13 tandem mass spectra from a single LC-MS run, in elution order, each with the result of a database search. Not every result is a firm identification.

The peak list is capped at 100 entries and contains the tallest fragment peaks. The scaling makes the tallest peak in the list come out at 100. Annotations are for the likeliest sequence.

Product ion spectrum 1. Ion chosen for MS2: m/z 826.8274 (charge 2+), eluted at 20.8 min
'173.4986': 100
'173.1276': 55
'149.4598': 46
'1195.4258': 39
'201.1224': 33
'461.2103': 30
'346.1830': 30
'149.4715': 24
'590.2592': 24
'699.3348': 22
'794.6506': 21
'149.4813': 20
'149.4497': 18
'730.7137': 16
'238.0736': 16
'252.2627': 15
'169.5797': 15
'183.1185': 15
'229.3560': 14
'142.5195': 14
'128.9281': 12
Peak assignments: 173.13 (a2) | 1195.43 (y10) | 201.12 (b2) | 461.21 (y4) | 346.18 (y3)
Proposed peptide: SIEQSC(cam)DQDEN(deam)GNR (90%)
PTMs: carbamidomethylation on C6 and deamidation on N11
Precursor mass error: +1.4 ppm
Residues whose order the peaks leave open: S1-I2, E3-Q4, S5-E10, G12-R14

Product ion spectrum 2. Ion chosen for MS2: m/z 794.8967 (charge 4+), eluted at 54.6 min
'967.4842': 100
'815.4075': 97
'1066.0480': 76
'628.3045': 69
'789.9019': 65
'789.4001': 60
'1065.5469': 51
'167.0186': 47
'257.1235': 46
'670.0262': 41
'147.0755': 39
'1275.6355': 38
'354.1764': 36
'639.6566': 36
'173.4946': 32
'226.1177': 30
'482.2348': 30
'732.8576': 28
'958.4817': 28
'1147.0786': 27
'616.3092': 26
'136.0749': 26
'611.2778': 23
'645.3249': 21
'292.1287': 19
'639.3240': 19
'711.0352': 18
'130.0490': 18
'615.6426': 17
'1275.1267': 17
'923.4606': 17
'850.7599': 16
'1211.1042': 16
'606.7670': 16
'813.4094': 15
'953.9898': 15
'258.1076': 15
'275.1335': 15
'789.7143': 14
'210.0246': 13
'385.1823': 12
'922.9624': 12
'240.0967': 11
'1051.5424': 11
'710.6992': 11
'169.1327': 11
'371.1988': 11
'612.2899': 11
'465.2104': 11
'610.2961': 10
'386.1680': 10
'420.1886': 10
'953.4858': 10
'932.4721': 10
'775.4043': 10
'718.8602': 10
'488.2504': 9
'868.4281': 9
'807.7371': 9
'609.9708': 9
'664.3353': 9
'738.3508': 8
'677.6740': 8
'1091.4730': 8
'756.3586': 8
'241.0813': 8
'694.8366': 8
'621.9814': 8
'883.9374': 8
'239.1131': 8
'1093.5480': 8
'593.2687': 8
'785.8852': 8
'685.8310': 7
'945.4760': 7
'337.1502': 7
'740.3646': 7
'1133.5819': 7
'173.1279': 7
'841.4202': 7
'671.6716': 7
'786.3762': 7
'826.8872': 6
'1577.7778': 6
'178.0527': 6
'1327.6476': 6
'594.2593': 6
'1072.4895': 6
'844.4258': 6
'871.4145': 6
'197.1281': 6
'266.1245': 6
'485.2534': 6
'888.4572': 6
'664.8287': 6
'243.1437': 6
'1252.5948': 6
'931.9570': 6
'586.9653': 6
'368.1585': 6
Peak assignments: 967.48 (b17^2+) | 1066.05 (b19^2+ iso1) | 628.30 (y5) | 789.90 (b13^2+ iso1) | 789.40 (b13^2+) | 1065.55 (b19^2+) | 257.12 (y2-H2O) | 147.08 (y1) | 1275.64 (b22^2+ iso1) | 354.18 (QQP internal) | 482.23 (QQQP internal) | 732.86 (b12^2+) | 958.48 (b17-H2O^2+) | 1147.08 (b20^2+) | 616.31 (PVYQQ internal) | 136.07 (imm. Y) | 611.28 (y5-NH3) | 645.32 (b17^3+) | 711.04 (b19^3+ iso1) | 130.05 (y1-NH3) | 1275.13 (b22^2+) | 923.46 (b16-NH3^2+) | 1211.10 (b21^2+) | 258.11 (y2-NH3) | 275.13 (y2) | 385.18 (y3-H2O) | 922.96 (b16-H2O^2+) | 710.70 (b19^3+) | 386.17 (y3-NH3) | 420.19 (YQQ internal) | 488.25 (PVYQ internal) | 868.43 (b7) | 807.74 (b21^3+) | 664.34 (b11^2+) | 677.67 (b18^3+) | 756.36 (y6) | 1093.55 (b9) | 740.36 (b6) | 1577.78 (b13) | 1327.65 (b11) | 888.46 (b15^2+) | 931.96 (b16^2+)
Proposed peptide: RPTEQQQPQPHHIPTSAPVYQQPQQQQ (99%)
PTMs: none
Precursor mass error: +0.9 ppm
Residues whose order the peaks leave open: R1-Q6, P8-Q9, P10-H11, P14-T15, P23-Q25

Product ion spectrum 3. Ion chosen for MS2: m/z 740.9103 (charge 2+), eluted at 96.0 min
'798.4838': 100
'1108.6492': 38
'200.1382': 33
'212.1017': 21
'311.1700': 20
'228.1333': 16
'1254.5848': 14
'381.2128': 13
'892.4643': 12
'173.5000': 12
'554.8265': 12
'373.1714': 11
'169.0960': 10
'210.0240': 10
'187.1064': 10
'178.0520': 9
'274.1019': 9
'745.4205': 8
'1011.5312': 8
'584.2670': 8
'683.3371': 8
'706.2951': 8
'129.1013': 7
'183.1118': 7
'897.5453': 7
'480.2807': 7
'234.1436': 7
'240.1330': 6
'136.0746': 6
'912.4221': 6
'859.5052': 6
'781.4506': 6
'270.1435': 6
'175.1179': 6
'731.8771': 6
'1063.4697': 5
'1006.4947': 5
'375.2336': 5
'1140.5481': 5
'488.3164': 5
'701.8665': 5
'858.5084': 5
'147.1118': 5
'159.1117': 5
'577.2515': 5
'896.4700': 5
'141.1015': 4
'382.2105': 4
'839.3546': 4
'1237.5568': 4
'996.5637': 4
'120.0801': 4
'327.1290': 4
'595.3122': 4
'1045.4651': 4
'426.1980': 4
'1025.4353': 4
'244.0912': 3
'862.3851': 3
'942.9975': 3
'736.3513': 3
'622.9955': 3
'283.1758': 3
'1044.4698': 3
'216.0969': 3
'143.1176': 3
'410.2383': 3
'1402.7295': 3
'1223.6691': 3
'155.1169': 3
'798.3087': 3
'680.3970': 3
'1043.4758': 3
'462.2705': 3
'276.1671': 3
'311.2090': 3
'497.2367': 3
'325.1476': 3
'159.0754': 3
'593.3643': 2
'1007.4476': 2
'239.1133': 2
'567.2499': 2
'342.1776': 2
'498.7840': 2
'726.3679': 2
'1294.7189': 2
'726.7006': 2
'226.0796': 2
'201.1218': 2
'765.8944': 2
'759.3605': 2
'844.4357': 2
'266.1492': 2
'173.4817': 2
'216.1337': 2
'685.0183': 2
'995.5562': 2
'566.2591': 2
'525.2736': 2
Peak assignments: 798.48 (y7) | 1108.65 (y10) | 311.17 (PNV internal) | 554.83 (y10^2+) | 373.17 (b4) | 169.10 (b2-H2O) | 187.11 (b2) | 274.10 (SAD internal) | 584.27 (b6) | 683.34 (b7) | 897.55 (y8) | 240.13 (b3-H2O) | 781.45 (y7-NH3) | 175.12 (y1) | 375.23 (y3) | 488.32 (y4) | 159.11 (a2) | 327.13 (DPN internal) | 426.20 (DPNV internal) | 410.24 (VPNV internal) | 1223.67 (y11) | 276.17 (y2) | 567.25 (b6-NH3) | 1294.72 (y12) | 566.26 (b6-H2O)
Proposed peptide: VSADPNVPNVIVTR (99%)
PTMs: none
Precursor mass error: +1.0 ppm
Residues whose order the peaks leave open: V1-S2, P5-N6, P8-V10

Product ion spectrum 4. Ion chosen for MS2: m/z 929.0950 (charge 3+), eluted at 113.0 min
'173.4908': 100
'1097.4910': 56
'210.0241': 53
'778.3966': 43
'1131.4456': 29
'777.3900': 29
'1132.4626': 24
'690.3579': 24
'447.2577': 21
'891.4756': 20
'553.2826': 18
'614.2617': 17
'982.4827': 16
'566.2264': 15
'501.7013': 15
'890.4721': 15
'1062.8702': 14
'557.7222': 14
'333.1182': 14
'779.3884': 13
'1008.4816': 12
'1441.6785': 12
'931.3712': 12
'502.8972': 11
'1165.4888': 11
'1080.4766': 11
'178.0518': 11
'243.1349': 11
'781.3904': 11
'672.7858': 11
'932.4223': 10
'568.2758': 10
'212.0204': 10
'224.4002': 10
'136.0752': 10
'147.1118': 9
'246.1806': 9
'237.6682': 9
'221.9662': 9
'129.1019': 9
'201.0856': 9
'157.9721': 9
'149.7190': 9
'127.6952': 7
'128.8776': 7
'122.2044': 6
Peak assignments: 1097.49 (y10) | 1131.45 (b11) | 553.28 (y4) | 614.26 (b6) | 982.48 (y9) | 566.23 (b11^2+) | 501.70 (b10^2+) | 557.72 (b11-NH3^2+) | 1441.68 (y14) | 931.37 (b9) | 1080.48 (y10-NH3) | 147.11 (y1) | 246.18 (y2) | 129.10 (y1-H2O)
Proposed peptide: SHTSSNSTEAELVSGSLN(deam)GDASVC(cam)FVK via the M+1 peak (85%); alternatively none of these (15%)
PTMs: deamidation on N18 and carbamidomethylation on C24
Residues whose order the peaks leave open: S1-N6, S7-E9, L12-V13, S14-L17, G19-V23, C24-F25

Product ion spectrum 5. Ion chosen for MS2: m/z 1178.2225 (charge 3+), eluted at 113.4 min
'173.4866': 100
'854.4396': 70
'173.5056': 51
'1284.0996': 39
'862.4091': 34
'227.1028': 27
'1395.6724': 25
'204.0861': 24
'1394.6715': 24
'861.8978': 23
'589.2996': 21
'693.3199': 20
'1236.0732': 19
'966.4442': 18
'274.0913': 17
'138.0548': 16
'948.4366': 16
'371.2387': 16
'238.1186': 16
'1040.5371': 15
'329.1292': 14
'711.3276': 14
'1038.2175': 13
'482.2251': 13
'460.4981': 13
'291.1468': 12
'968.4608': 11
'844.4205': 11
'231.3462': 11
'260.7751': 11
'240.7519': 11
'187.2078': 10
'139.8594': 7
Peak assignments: 854.44 (y8) | 1395.67 (y12 iso1) | 1394.67 (y12) | 861.90 (y15^2+) | 589.30 (PPPAPE internal) | 693.32 (b8-H2O) | 966.44 (b11) | 948.44 (b11-H2O) | 371.24 (y3) | 329.13 (APC(cam) internal) | 711.33 (b8) | 482.23 (PEPSA internal)
Proposed peptide: GATPEPSAPSAPPPAPEPSAPC(cam)APEQWPAGEEPVR via the M+1 peak (60%); alternatively none of these (40%)

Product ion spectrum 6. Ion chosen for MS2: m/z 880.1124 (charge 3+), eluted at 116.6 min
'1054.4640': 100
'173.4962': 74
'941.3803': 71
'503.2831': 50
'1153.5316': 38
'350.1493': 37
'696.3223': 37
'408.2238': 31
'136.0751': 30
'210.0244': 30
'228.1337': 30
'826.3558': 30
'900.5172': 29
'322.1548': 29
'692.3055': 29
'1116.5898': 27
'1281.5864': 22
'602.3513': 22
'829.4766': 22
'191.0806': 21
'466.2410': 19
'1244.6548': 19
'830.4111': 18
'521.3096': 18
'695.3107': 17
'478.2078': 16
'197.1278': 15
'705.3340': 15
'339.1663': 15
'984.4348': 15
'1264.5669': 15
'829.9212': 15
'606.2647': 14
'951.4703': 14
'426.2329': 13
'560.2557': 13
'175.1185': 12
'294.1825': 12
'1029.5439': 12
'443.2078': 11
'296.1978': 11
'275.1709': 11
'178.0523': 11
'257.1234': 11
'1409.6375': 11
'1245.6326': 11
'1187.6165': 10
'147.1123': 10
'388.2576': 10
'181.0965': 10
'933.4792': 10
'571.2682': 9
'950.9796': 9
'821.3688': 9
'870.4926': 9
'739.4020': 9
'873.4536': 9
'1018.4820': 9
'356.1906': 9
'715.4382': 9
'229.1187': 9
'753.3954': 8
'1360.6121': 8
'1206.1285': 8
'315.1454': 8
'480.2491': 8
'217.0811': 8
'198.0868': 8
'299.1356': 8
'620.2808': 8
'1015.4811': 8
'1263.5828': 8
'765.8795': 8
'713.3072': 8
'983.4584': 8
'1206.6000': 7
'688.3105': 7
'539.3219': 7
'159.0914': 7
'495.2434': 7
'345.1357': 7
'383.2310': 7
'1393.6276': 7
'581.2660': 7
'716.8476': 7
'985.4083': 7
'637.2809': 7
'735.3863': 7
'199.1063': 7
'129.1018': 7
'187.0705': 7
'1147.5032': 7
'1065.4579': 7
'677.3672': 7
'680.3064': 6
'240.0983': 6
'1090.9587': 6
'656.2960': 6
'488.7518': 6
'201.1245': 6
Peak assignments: 503.28 (y4) | 408.22 (b4-H2O) | 228.13 (b2) | 900.52 (y8) | 1116.59 (y10) | 602.35 (y5) | 829.48 (y7) | 1244.65 (y12) | 521.31 (b5-H2O) | 339.17 (GPSP internal) | 829.92 (y16^2+) | 426.23 (b4) | 1029.54 (y9) | 275.17 (y2) | 1187.62 (y11) | 147.11 (y1) | 388.26 (y3) | 739.40 (b7) | 715.44 (y6) | 539.32 (b5) | 383.23 (PTIA internal) | 129.10 (y1-H2O)
Proposed peptide: INPTIAEGPSPTSEGASEANLVDLQK (99%)
PTMs: none
Precursor mass error: +0.8 ppm
Residues whose order the peaks leave open: I1-N2, P3-T4, A6-E7, G8-S10, P11-E14

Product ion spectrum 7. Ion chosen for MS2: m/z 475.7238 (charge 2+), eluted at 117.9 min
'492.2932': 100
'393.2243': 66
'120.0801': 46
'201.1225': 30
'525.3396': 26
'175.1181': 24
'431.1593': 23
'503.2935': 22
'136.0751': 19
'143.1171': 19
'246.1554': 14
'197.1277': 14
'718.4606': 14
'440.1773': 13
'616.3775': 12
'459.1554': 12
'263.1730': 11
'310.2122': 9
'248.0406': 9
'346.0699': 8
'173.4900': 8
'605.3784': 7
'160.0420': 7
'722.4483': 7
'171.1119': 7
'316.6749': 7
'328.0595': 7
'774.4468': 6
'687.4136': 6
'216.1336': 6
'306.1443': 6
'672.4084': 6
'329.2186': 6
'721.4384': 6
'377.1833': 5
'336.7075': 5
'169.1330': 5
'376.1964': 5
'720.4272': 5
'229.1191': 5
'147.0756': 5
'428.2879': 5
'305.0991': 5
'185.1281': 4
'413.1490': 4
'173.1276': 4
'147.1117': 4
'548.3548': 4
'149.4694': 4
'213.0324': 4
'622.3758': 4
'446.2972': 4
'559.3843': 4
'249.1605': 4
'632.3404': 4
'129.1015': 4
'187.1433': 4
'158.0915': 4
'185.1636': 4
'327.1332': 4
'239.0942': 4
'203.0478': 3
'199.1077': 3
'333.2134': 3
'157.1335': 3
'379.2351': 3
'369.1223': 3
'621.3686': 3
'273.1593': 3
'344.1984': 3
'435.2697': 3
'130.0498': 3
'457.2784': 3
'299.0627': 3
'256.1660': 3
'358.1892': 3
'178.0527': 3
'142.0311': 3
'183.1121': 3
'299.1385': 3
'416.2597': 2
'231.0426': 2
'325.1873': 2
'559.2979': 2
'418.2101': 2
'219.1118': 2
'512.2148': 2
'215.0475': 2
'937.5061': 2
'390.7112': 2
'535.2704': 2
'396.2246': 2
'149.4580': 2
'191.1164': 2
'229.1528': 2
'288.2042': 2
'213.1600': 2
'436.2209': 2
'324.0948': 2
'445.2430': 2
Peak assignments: 492.29 (y4) | 393.22 (y3) | 120.08 (imm. F) | 175.12 (y1) | 431.16 (a4) | 246.16 (y2) | 459.16 (b4) | 346.07 (b3) | 605.38 (y5) | 328.06 (b3-H2O) | 376.20 (y3-NH3) | 213.03 (b2-H2O) | 158.09 (y1-NH3) | 203.05 (a2) | 231.04 (b2)
Proposed peptide: C(pyrocam)SDIVFAR (75%); alternatively none of these (25%)

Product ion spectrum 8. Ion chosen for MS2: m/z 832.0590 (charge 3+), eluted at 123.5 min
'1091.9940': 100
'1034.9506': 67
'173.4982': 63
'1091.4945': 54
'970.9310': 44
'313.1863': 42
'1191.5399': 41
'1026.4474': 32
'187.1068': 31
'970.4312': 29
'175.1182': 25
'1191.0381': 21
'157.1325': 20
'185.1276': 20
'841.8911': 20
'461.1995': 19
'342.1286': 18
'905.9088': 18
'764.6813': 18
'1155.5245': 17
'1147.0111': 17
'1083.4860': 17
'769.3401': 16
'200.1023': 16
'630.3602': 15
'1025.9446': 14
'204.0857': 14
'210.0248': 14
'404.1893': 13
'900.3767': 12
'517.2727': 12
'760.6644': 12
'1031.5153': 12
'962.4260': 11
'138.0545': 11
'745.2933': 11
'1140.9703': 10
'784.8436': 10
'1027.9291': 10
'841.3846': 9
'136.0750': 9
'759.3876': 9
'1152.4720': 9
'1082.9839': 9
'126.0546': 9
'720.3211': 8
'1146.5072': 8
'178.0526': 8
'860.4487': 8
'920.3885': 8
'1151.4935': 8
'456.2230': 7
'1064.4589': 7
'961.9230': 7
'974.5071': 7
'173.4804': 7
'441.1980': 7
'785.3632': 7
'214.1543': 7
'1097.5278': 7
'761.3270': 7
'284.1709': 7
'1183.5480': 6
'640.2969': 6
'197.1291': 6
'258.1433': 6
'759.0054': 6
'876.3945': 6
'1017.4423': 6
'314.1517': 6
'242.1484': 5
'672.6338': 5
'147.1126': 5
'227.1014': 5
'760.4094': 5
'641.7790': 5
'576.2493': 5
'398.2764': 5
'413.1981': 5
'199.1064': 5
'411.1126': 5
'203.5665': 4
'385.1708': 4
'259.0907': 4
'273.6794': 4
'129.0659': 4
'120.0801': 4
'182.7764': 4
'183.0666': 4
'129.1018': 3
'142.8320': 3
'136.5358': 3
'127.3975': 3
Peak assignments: 1091.99 (y18^2+ iso1) | 1034.95 (y17^2+) | 1091.49 (y18^2+) | 970.93 (y16^2+ iso1) | 313.19 (b3) | 1191.54 (y20^2+ iso1) | 1026.45 (y17-NH3^2+) | 970.43 (y16^2+) | 175.12 (y1) | 1191.04 (y20^2+) | 157.13 (a2) | 185.13 (b2) | 905.91 (y15^2+) | 1155.52 (y19^2+) | 1147.01 (y19-NH3^2+) | 1083.49 (y18-NH3^2+ iso1) | 630.36 (y5) | 1025.94 (y17-H2O^2+) | 404.19 (y3) | 517.27 (y4) | 1031.52 (y9) | 962.43 (y16-NH3^2+ iso1) | 784.84 (y13^2+) | 841.38 (y14^2+) | 1082.98 (y18-NH3^2+) | 720.32 (y12^2+) | 1146.51 (y19-H2O^2+) | 860.45 (y7) | 961.92 (y16-NH3^2+)
Proposed peptide: IAQLEEELEEEQGNTELINDR with a sodium ion in place of a proton (+21.982 Da) (unlocalised) (90%)

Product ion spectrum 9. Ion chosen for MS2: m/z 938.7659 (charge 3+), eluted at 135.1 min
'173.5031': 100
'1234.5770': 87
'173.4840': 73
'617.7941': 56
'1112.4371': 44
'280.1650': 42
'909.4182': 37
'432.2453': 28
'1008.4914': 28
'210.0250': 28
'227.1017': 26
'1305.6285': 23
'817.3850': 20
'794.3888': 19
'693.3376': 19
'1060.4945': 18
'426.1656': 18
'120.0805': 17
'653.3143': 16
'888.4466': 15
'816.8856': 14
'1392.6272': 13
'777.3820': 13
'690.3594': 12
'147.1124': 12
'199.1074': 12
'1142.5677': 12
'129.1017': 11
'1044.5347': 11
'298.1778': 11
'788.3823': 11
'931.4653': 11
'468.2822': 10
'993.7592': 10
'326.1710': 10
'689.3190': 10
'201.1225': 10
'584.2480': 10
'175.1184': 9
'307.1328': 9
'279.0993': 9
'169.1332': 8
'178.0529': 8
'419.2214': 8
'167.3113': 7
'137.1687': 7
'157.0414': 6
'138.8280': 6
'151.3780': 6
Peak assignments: 1234.58 (y12) | 617.79 (y12^2+) | 1112.44 (b8) | 280.17 (PVT-H2O internal) | 909.42 (y9) | 432.25 (y4) | 1008.49 (y10) | 227.10 (EP internal) | 1305.63 (y13) | 794.39 (y8) | 693.34 (y7) | 426.17 (b3) | 120.08 (imm. F) | 653.31 (y13^2+) | 147.11 (y1) | 199.11 (PT internal) | 129.10 (y1-H2O) | 298.18 (PVT internal) | 468.28 (PVTVA internal) | 326.17 (EPV internal) | 201.12 (VT internal) | 279.10 (b2)
Proposed peptide: YDFWDQQEPVTVAPEVDTSSSPTSK via the M+1 peak (90%)
PTMs: none
Residues whose order the peaks leave open: Y1-D2, W4-E8, P9-V12, P14-E15, P22-S24

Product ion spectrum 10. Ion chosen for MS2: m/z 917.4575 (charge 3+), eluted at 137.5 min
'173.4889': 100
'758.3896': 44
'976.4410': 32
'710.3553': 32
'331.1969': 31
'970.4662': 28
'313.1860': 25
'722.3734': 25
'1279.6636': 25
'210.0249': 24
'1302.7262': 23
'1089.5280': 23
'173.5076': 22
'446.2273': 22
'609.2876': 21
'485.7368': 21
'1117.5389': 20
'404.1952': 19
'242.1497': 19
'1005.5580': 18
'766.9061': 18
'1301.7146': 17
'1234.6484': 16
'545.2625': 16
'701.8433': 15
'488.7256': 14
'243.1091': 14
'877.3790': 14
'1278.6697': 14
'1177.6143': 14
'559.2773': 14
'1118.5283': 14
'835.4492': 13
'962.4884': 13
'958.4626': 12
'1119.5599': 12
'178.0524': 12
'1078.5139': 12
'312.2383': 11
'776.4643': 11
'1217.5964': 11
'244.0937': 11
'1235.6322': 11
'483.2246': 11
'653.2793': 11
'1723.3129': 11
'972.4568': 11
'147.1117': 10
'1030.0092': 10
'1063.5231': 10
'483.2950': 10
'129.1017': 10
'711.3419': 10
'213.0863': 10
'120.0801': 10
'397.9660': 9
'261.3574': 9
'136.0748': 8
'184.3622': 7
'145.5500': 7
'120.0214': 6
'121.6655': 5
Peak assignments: 976.44 (b10) | 331.20 (y3) | 313.19 (y3-H2O) | 722.37 (y6) | 1089.53 (b11) | 446.23 (y4) | 609.29 (y5) | 242.15 (IAG internal) | 1234.65 (y11) | 545.26 (b11^2+) | 701.84 (y13-H2O^2+) | 488.73 (b10^2+) | 877.38 (b9) | 835.45 (y7) | 958.46 (b20^2+) | 1217.60 (y11-NH3) | 244.09 (GGE internal) | 147.11 (y1) | 129.10 (y1-H2O) | 136.07 (imm. Y)
Proposed peptide: MDSKGDVSGVLIAGGEN(deam)GNIILYDPSK (70%); alternatively MDSKGDVSGVLIAGGENGN(deam)IILYDPSK (15%)

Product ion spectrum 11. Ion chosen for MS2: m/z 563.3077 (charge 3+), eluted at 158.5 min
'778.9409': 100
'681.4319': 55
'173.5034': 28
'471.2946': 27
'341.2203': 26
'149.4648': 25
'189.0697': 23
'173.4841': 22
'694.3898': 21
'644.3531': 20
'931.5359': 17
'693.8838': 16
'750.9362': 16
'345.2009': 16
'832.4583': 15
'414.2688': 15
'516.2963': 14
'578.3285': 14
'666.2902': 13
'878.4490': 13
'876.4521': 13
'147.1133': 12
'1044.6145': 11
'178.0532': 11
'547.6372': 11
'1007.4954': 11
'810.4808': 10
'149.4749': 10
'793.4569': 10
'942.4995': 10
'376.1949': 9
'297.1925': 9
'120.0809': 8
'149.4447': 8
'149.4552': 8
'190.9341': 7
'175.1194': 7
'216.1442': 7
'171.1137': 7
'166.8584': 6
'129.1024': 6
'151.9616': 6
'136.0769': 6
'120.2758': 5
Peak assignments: 778.94 (y15^2+) | 681.43 (y7) | 471.29 (y5) | 341.22 (y7^2+) | 189.07 (b2) | 694.39 (y13^2+ iso1) | 644.35 (y12^2+) | 931.54 (y9) | 693.88 (y13^2+) | 832.46 (y8) | 414.27 (y4) | 578.33 (y11-NH3^2+) | 147.11 (y1) | 1044.61 (y10) | 1007.50 (b9) | 171.11 (GL internal) | 129.10 (y1-H2O)
Proposed peptide: MGLVDQLVEPLGPGIK with a sodium ion in place of a proton (+21.982 Da); the site is not settled (90%)

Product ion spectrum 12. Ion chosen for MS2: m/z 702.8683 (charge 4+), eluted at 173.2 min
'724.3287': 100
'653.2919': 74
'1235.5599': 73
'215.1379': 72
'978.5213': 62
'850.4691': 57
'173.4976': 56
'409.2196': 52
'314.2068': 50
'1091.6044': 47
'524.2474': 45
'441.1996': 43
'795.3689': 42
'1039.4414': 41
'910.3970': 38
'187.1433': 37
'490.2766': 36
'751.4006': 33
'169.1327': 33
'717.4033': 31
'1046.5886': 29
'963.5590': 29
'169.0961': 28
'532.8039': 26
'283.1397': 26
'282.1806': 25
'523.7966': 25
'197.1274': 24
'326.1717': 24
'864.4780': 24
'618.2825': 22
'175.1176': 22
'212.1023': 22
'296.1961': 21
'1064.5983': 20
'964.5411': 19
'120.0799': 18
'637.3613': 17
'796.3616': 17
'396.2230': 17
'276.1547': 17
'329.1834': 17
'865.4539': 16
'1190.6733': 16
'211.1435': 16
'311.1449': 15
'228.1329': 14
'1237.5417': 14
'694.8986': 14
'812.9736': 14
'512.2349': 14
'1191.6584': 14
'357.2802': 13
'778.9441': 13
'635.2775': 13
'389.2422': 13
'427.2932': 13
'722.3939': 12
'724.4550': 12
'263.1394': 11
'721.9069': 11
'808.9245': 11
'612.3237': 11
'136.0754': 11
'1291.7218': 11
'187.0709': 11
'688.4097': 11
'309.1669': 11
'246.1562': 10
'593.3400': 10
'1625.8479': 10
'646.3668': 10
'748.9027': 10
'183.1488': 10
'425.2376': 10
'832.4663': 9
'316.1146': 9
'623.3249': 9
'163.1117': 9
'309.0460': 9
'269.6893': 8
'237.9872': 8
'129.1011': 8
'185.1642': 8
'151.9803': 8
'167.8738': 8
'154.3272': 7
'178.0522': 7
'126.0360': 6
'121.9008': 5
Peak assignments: 724.33 (y6) | 653.29 (y5) | 1235.56 (y11) | 850.47 (b8) | 409.22 (y3) | 314.21 (VLT internal) | 524.25 (y4) | 441.20 (PVED internal) | 795.37 (y7) | 1039.44 (y9) | 910.40 (y8) | 751.40 (b7) | 1046.59 (b10-H2O) | 963.56 (b9) | 283.14 (NPA internal) | 282.18 (PAL internal) | 326.17 (IPD internal) | 618.28 (y11^2+) | 175.12 (y1) | 296.20 (VLT-H2O internal) | 1064.60 (b10) | 396.22 (INPA internal) | 329.18 (TIN internal) | 211.14 (b2) | 512.23 (PVEDA internal) | 635.28 (y5-H2O) | 427.29 (VLTI internal) | 136.08 (imm. Y) | 1291.72 (b12) | 246.16 (y2) | 183.15 (a2) | 832.47 (b8-H2O) | 316.11 (EDA internal)
Proposed peptide: LPIPDSQVLTINPALPVEDAAEDYAR via the M+1 peak (99%)
PTMs: none
Residues whose order the peaks leave open: L1-P2, I3-Q7, I11-N12, P13-L15, P16-V17

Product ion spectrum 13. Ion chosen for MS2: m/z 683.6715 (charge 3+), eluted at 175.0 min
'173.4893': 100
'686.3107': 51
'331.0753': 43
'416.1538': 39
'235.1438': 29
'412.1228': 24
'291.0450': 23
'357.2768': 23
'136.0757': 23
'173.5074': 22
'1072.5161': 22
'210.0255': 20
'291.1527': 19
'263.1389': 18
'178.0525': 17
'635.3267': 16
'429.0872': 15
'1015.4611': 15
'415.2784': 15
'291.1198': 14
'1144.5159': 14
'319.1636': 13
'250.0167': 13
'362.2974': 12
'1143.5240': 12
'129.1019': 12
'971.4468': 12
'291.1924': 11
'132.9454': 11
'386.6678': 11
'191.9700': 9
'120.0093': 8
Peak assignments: 686.31 (y6) | 235.14 (a2) | 136.08 (imm. Y) | 263.14 (b2) | 635.33 (b6) | 1015.46 (y9) | 319.16 (y3) | 1143.52 (y11) | 129.10 (y1-H2O)
Proposed peptide: YVAAMVLSAAGDTLGYFN(deam)GK (85%); alternatively none of these (15%)
PTMs: deamidation on N18
Precursor mass error: +0.1 ppm
Residues whose order the peaks leave open: Y1-V2, A3-V6, L7-A9, A10-G11, D12-L14, G15-F17, N18-K20

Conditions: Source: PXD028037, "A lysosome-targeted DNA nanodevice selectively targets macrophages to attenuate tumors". The sample is from Mus musculus. enzyme=trypsin. The mass spectrometer used was Orbitrap Fusion Lumos, with HCD as the fragmentation method.